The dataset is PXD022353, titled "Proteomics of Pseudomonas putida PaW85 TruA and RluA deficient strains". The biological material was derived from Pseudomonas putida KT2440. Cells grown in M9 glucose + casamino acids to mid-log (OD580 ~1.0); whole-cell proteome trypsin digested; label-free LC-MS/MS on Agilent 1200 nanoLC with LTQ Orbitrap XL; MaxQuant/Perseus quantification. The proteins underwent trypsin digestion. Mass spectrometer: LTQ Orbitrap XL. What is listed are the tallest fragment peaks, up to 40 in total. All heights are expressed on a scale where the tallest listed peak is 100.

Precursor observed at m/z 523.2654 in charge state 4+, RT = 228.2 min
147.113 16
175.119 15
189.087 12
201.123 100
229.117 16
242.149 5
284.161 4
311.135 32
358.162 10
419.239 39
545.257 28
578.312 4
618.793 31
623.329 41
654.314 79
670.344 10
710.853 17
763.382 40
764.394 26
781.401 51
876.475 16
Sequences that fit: {"DIEAQLLAFGMHWSSEKK": "99%"}
Modified residues: none | Elemental formula: C94H144N24O28S | Calculated mass: 2089.0303 Da | Intensity explained: 58% | Cleavages seen: 9 of 17
Annotated peaks: 201.123 = a2, 654.314 = y11 2+, 618.793 = y10 2+, 545.257 = y9 2+, 764.394 = y6, 710.853 = y12 2+, 147.113 = y1, 229.117 = b2, 670.344 = b6, 358.162 = b3, 242.149 = internal QL, 578.312 = y5